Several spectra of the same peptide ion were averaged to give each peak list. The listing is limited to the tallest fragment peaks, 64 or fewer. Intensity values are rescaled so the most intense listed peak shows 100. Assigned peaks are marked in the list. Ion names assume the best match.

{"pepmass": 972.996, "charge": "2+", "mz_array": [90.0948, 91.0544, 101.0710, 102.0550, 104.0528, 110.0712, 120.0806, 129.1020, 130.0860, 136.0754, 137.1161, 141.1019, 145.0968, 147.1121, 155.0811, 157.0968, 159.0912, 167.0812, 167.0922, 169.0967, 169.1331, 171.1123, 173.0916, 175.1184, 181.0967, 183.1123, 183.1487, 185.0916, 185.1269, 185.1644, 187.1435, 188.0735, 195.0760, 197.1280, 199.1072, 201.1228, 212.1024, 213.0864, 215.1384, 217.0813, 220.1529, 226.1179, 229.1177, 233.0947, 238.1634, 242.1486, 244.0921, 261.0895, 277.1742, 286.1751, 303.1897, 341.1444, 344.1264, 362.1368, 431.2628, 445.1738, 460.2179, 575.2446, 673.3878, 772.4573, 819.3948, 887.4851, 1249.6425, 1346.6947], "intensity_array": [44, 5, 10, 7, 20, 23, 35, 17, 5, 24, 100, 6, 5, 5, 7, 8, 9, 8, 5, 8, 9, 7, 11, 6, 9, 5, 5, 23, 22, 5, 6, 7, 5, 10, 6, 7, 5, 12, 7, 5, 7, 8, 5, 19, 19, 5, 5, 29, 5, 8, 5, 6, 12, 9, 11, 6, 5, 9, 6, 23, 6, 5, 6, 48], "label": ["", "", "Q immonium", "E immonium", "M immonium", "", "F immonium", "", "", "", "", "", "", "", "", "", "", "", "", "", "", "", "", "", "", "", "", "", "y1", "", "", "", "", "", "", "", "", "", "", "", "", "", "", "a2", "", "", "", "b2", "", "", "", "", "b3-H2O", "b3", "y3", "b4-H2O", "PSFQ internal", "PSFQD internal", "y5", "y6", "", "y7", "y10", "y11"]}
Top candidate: METTK[Label:13C(6)15N(2)]PSFQDVLEFVR[Label:13C(6)15N(4)]
Posterior probability: 0.99
Not ruled out: none found
PTMs: a heavy SILAC label on K5 and a heavy SILAC label on R16
Monoisotopic mass: 1943.9782 Da
Explained intensity: 36%
Bond coverage: 9 of 15
Protein: Pole-localizer protein TmaR (tmaR, P0A8M6)
Protein positions: 1-16
Stretches of unproven order: M1-E2, T4-K5, S7-Q9, L12-E13, F14-V15

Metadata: The sample derives from Escherichia coli. Fragmentation | HCD.